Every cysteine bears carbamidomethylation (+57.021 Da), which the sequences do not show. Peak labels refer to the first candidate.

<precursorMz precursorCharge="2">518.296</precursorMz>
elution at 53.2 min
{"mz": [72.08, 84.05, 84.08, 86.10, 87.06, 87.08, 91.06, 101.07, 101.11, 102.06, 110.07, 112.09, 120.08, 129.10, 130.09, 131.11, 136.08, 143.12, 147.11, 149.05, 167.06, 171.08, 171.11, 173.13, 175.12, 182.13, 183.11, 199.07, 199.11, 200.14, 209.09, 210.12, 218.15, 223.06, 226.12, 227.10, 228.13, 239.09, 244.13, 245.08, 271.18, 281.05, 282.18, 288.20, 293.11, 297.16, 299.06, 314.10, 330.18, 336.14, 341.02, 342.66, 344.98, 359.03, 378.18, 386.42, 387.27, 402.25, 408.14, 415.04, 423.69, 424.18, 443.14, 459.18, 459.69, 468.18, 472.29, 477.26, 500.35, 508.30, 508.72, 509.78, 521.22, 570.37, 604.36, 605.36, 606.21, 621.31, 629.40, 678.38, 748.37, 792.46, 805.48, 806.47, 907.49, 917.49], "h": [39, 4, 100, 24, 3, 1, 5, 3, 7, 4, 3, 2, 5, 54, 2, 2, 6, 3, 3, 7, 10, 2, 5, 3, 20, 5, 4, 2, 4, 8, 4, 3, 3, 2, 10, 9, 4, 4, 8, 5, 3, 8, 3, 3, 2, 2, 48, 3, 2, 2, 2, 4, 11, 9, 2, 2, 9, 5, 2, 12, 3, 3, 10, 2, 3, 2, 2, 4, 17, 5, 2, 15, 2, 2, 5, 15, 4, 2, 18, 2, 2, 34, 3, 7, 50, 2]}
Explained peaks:
72.08: imm V
84.05: imm E-18
84.08: imm K-17
86.10: imm L/I
101.11: a1
102.06: imm E
112.09: imm R-17
136.08: imm Y
175.12: y1
226.12: b2-18
227.10: b2-17
244.13: b2
271.18: y2-17
288.20: y2
387.27: y3
408.14: DYE internal
500.35: y4
509.78: precursor-17^2+
521.22: DYEI internal
629.40: y5
792.46: y6
907.49: y7
Sequence: KDYEIVLR (99%)
Molecular formula: C47H78N12O14; Monoisotopic mass: 1034.5760 Da; Bonds covered: 7 of 7; Protein: Cell-division initiation protein (BATR1942_05505, A0ABN3Z7L6); Residues: 34-41; Species: Bacillus atrophaeus; Order taken from the database: none

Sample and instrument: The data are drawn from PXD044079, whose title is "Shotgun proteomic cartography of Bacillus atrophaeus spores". Sample: Bacillus atrophaeus ATCC 9372. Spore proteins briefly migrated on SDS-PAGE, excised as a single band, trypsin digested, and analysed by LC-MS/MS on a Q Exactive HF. Sample conditions: strain: ATCC 9372; material: spores; extract: SDS-PAGE single band, trypsin digest. The protease used was trypsin. Tandem mass spectra were obtained on Q Exactive HF.